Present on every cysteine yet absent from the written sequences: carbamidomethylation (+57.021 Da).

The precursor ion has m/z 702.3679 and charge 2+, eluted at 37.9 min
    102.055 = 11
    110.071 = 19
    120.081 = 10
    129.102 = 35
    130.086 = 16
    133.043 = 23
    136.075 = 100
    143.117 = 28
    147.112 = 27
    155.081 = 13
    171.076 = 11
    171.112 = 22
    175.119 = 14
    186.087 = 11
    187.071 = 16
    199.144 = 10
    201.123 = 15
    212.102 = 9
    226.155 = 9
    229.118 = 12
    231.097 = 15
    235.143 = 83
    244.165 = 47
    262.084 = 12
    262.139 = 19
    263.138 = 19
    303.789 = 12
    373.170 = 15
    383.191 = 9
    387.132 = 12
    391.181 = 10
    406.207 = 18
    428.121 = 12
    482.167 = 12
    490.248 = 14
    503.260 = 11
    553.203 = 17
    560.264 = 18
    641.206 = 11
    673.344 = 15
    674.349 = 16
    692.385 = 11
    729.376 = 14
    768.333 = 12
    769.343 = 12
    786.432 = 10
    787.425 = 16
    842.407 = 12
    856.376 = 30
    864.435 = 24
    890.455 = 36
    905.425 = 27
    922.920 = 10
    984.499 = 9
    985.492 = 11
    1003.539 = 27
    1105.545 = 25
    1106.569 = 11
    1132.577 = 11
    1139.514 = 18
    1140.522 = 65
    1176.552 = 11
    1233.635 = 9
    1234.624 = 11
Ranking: {"AVTELTNQLTGEK": "probable"}
Molecular formula: C59H102N16O23
Calculated mass: 1402.7304 Da
Share of listed intensity explained: 24%
Backbone bonds with an ion: 6 of 12
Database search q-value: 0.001
Source protein: GRIP1-associated protein 1-like (LOC116301429, A0A6P8IHP4)
Order not shown by the fragments: A1-V2, T6-N7, Q8-E12
Annotation: Imm-E at 102.055 | y1-H2O at 129.102 | y1-NH3 at 130.086 | a2 at 143.117 | y1 at 147.112 | b2 at 171.112 | a3 at 244.165 | b4-H2O at 383.191 | b7 at 729.376 | y8 at 890.455 | y9 at 1003.539 | y10 at 1132.577 | y11 at 1233.635

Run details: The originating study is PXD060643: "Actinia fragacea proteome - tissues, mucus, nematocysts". The sample material stems from Actinia fragacea. Experimental condition: extract: SDT buffer protein extract, trypsin digest. The proteins underwent trypsin digestion. Measured on Q Exactive HF (HCD).